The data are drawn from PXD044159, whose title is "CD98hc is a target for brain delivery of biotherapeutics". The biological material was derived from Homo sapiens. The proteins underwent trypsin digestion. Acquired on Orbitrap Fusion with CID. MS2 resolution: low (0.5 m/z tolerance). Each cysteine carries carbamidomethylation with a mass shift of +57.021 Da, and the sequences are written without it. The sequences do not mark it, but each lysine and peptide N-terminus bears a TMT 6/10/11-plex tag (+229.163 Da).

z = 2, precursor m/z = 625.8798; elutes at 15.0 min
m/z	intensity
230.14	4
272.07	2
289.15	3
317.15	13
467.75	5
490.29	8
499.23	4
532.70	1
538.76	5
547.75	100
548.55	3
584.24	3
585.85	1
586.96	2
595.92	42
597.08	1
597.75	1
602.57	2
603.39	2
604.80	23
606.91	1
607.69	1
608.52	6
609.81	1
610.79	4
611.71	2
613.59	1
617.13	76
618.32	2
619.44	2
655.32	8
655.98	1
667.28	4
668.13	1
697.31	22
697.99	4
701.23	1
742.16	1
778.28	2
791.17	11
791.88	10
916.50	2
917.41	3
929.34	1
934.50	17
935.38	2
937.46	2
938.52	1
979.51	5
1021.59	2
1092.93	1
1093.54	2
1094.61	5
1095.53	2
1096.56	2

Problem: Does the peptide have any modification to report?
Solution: None to report.

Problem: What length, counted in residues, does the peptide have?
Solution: 10 amino acid residues.

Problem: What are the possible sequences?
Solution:
- SPGLAPARPR	confident

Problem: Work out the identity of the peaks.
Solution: 272.07: y2, 289.15: a1, 317.15: b1, 467.75: y9²⁺, 499.23: y4, 538.76: b9²⁺, 584.24: b4, 617.13: parent-H2O²⁺, 655.32: b5, 667.28: y6, 668.13: y6 13C, 917.41: y9-NH3, 934.50: y9, 935.38: y9 13C, 979.51: b8

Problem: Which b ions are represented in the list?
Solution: b1, b4, b5, b8 and b9.